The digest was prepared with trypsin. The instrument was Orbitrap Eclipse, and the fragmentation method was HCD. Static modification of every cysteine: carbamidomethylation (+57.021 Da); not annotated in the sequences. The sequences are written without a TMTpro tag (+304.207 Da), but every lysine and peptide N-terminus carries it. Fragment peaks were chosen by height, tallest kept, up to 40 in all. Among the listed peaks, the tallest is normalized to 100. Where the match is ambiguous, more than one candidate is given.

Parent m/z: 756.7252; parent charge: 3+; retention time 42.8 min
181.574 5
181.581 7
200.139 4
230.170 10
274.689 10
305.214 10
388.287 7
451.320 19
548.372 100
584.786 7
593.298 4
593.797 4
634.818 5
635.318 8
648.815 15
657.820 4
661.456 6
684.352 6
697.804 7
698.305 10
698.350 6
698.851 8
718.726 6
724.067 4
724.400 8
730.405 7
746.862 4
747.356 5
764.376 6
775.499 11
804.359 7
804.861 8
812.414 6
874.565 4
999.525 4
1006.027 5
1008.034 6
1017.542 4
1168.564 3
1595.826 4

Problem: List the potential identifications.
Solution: HRS(ph)EEENQVNLPK, probability 0.99

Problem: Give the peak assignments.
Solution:
mz,ion
274.689,y2^2
305.214,cleaved tag
451.320,y1
548.372,y2
584.786,b7-H3PO4^2
648.815,b8-H3PO4^2
661.456,y3
697.804,b8^2
698.305,b8^2 M+1
698.350,b9-H3PO4^2
698.851,b9-H3PO4^2 M+1
724.067,prec-H3PO4^3
724.400,prec-H3PO4^3 M+1
747.356,b3-H2O
775.499,y4
804.359,b10^2
804.861,b10^2 M+1
874.565,y5
1168.564,b7-H3PO4

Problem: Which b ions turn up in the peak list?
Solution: b8 and b10.

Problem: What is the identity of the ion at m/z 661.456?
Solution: m/z 661.456 = y3; the last 3 residues (LPK), charge 1+.

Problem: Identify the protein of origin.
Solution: GTP cyclohydrolase 1 (Gch1, Q05915), residues 49 to 61.